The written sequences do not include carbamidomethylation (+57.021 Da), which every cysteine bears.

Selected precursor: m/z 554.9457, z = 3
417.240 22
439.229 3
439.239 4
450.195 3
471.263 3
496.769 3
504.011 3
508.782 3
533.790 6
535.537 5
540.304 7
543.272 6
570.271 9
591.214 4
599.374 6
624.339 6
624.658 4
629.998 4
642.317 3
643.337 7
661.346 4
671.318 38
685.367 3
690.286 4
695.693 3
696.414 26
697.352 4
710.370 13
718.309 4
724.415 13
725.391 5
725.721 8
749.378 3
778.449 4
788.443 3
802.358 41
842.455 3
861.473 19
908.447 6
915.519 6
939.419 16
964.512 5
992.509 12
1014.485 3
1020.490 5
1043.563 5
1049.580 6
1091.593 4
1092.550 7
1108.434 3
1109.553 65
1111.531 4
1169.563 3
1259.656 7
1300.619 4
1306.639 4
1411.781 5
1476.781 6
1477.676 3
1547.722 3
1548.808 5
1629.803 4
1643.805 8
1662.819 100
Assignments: 439.23: y3; 471.26: b4; 570.27: y4; 671.32: y5; 696.41: a7; 724.42: b7; 802.36: y6; 861.47: b8; 939.42: y7; 964.51: a9; 992.51: b9; 1020.49: y8-H2O; 1476.78: y12; 1662.82: p
Peptide candidates:
1) ADRKPGVHMTMTYR 99%
Modifications: none
Formula: C70H115N23O20S2
Calculated monoisotopic mass: 1661.8130 Da
Precursor error: +1.4 ppm
Bonds covered: 7 of 13
Measured neutral mass: 1661.815 Da
Order taken from the database: A1-D2, R3-K4, P5-V7, T12-R14

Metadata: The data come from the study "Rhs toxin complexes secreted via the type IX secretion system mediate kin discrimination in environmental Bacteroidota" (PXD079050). The sample derives from Chryseobacterium nematophagum. Conditions of this sample: material: culture supernatant (secreted proteins); time: overnight culture; extract: TCA precipitation. Digest: trypsin. Acquired on timsTOF HT.